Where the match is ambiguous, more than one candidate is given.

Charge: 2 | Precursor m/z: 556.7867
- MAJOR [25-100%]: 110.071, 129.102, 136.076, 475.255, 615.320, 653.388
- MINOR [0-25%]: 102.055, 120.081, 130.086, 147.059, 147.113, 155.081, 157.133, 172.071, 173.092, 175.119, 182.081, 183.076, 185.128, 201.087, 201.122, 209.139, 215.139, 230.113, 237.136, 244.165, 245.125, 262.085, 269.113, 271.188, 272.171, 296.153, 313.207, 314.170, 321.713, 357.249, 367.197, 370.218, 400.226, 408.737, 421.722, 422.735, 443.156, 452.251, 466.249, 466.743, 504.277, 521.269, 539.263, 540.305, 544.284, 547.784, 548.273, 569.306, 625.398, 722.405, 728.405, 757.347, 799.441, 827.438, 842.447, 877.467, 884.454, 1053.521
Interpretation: RRPFIC(pam)SY - probable, 90%
PTMs: propionamide on C6; Molecular formula: C50H77N15O12S; Monoisotopic mass: 1111.5597 Da; Mass error: -0.8 ppm; Matched intensity: 23%; From protein: Bone marrow proteoglycan (Prg2, Q61878); Position in protein: 216-223; Taxon: Mus musculus; Neutral mass: 1111.559 Da; Stretches of unproven order: P3-I5
Ions assigned:
136.076 → imm Y
653.388 → b5-17
548.273 → precursor-17^2
540.305 → b4-17
120.081 → imm F
182.081 → y1
269.113 → y2
313.207 → b2
422.735 → b6^2
547.784 → precursor-18^2
466.249 → b7^2
827.438 → b6-17
443.156 → y3

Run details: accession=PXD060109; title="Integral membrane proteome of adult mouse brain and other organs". This sample is of Mus musculus origin. The sample: genotype: wild type; material: intestine; extract: integral membrane fraction (carbonate-extracted); time: adult. Protease used: trypsin.